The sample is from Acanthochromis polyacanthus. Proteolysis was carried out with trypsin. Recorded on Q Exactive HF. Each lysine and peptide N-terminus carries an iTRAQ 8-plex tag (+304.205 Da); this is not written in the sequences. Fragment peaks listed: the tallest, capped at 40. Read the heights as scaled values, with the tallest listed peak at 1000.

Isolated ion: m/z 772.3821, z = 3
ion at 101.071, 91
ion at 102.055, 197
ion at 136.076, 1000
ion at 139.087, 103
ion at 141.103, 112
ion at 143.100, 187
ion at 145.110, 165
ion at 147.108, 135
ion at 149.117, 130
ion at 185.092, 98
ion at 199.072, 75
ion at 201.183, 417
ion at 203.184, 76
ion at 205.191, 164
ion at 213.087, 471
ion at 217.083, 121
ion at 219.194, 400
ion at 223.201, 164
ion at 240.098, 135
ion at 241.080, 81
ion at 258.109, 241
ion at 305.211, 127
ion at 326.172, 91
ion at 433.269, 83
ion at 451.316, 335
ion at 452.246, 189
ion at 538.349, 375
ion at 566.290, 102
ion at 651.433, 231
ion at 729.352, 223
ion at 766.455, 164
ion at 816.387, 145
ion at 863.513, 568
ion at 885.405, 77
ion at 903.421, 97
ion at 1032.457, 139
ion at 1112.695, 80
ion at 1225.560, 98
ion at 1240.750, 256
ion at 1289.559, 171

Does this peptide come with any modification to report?
Yes, it bears oxidation on M1.

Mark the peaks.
{"y1 +K": 451.316, "y2 +S": 538.349, "y3 +L": 651.433, "y4 +D": 766.455, "y5 +P": 863.513, "b1 +M[Oxidation]": 452.246, "b2 +N": 566.290, "b3 +Y": 729.352, "b4 +S": 816.387, "b5 +S": 903.421, "b6 +E": 1032.457, "b8 +QE": 1289.559, "b5-H2O": 885.405, "b8-CH4SO": 1225.560, "int. PD-CO": 185.092, "int. SE-H2O": 199.072, "int. PD": 213.087, "int. SE": 217.083, "int. EQ-H2O": 240.098, "int. EQ": 258.109, "int. PDL": 326.172, "imm Q": 101.071, "imm E": 102.055, "imm Y": 136.076, "tag ion": 305.211}

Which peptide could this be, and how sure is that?
1) M[Oxidation]NYSSEQEYPDLSK | 99%